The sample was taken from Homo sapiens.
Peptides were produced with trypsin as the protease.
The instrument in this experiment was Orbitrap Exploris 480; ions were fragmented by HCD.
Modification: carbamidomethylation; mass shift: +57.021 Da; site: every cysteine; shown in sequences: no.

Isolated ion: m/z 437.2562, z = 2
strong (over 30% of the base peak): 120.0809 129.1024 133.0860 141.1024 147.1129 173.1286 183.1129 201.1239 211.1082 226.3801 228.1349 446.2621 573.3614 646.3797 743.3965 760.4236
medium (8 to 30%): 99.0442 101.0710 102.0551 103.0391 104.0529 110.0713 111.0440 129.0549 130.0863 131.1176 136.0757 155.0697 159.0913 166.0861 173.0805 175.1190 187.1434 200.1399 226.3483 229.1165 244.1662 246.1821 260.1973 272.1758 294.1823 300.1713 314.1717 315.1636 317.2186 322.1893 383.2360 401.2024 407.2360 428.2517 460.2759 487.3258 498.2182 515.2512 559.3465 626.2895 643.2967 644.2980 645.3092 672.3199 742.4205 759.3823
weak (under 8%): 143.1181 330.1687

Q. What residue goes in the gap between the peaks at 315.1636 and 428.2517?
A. The gap is 113.0881, which matches leucine or isoleucine (L/I), residue mass 113.0841.

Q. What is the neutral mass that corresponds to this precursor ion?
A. By the relation M = (m/z − 1.00728) × 2, M is 872.498 Da.

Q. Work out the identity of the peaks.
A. 147.1129 = y1 +K, 246.1821 = y2 +V, 317.2186 = y3 +A, 446.2621 = y4 +E, 559.3465 = y5 +L, 646.3797 = y6 +S, 760.4236 = y7 +N, 228.1349 = b2 +LN, 315.1636 = b3 +S, 428.2517 = b4 +L, 129.1024 = y1-H2O, 130.0863 = y1-NH3, 743.3965 = y7-NH3, 211.1082 = b2-NH3, 200.1399 = a2, 314.1717 = int(LEA), 330.1687 = int(SLE), 401.2024 = int(SLEA), 102.0551 = immonium E

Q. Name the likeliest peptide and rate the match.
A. LNSLEAVK
How sure: near certain, 99%
Also possible: nothing close

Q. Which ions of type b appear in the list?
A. b2, b3 and b4.

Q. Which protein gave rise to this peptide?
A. Tropomyosin alpha-4 chain (TPM4, P67936), residues 4 to 11.

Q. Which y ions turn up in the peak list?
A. y1, y2, y3, y4, y5, y6 and y7.